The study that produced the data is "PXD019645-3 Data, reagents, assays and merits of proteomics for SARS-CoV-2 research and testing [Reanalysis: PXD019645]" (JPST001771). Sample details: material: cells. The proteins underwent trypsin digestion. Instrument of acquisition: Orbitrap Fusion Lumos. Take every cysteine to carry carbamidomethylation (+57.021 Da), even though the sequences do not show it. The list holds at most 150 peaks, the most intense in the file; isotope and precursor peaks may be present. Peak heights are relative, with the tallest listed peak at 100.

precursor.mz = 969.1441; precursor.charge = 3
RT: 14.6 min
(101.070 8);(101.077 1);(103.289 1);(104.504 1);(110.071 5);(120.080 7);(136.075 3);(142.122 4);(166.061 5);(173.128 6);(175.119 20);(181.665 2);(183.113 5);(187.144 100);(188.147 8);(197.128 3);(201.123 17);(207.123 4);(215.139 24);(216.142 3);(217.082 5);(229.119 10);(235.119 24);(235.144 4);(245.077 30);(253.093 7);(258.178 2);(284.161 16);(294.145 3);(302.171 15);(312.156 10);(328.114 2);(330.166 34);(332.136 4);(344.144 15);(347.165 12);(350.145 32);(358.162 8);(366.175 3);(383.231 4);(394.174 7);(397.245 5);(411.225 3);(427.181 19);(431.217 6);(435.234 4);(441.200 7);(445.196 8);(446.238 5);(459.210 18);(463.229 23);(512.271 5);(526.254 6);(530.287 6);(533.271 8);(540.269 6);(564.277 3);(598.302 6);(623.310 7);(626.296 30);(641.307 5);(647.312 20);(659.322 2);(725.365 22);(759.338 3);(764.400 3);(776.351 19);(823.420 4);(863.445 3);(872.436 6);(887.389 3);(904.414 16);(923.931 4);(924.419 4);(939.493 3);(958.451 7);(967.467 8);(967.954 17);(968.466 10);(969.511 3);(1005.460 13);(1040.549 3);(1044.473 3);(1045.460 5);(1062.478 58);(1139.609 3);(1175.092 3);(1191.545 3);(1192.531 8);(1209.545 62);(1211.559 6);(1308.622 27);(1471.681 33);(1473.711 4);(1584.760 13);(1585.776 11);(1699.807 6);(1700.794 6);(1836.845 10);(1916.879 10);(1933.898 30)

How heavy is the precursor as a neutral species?
Using (m/z − 1.00728) × 3, the mass is 2904.410 Da.

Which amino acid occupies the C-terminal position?
Arginine, written R.

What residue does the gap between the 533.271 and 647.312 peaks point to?
With a residue mass of 114.043, asparagine (N) matches the gap of 114.041.

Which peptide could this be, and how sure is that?
TLDEVTVTIPHDIYVFGTQENSVGDR
Assignment confidence: confident, 99%

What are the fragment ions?
175.119: y1+
347.165: y3+
446.238: y4+
533.271: y5+
647.312: y6+
776.351: y7+
904.414: y8+
1005.460: y9+
1062.478: y10+
1209.545: y11+
1308.622: y12+
1471.681: y13+
1584.760: y14+
1699.807: y15+
1836.845: y16+
1933.898: y17+
967.467: y17++
215.139: b2+
330.166: b3+
459.210: b4+
659.322: b6+
759.338: y7-NH3+
887.389: y8-NH3+
1044.473: y10-H2O+
1045.460: y10-NH3+
1191.545: y11-H2O+
1192.531: y11-NH3+
1916.879: y17-NH3+
958.451: y17-H2O++
197.128: b2-H2O+
312.156: b3-H2O+
441.200: b4-H2O+
540.269: b5-H2O+
641.307: b6-H2O+
187.144: a2+
302.171: a3+
431.217: a4+
173.128: internal-VT-CO
183.113: internal-VT-H2O
201.123: internal-VT
207.123: internal-PH-CO
217.082: internal-DE-CO
229.119: internal-LD
235.119: internal-PH
245.077: internal-DE
253.093: internal-HD
344.144: internal-DEV
350.145: internal-PHD
358.162: internal-LDE
366.175: internal-HDI
445.196: internal-DEVT
463.229: internal-IPHD
626.296: internal-PHDIY
725.365: internal-PHDIYV
101.070: imm(Q)
110.071: imm(H)
120.080: imm(F)
136.075: imm(Y)
188.147: a2+ 13C
216.142: b2+ 13C
1585.776: y14+ 13C